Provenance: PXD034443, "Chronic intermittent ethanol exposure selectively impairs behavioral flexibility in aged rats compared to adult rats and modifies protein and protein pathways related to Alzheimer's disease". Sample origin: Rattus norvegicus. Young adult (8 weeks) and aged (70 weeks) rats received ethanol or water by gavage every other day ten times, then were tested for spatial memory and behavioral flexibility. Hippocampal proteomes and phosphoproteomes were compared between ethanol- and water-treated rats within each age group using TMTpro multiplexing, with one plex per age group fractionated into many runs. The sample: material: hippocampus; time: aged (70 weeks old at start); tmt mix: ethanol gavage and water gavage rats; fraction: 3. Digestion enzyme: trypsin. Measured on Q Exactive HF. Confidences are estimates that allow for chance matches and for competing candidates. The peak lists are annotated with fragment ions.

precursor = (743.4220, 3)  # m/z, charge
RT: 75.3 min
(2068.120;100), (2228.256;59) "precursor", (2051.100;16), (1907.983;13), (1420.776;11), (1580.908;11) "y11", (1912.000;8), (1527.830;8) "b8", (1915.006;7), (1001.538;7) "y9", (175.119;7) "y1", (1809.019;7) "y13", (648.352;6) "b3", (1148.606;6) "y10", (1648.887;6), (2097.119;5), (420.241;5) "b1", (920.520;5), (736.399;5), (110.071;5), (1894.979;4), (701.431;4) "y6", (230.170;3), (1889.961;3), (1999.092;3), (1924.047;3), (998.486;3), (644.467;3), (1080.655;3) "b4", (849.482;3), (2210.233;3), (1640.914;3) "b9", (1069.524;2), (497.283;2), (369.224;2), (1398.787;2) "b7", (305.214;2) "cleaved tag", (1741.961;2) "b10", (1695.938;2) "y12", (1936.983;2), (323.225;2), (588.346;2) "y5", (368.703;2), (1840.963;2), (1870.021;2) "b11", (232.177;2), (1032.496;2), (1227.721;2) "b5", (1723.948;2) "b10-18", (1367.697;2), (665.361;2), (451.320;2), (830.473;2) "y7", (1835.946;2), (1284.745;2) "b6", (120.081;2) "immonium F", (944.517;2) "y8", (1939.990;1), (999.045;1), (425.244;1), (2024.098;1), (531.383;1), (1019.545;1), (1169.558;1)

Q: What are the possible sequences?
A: (tmtpro)-DIDK(tmtpro)FGNEITQLAR (99%)

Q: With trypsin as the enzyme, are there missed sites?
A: Missed sites: 1, after K4.

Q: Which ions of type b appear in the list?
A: b1, b3, b4, b5, b6, b7, b8, b9, b10 and b11.

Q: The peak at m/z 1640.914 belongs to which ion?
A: m/z 1640.914 is due to b9, that is, the first 9 residues (DIDKFGNEI), charge 1+.

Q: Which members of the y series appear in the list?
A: y1, y5, y6, y7, y8, y9, y10, y11, y12 and y13.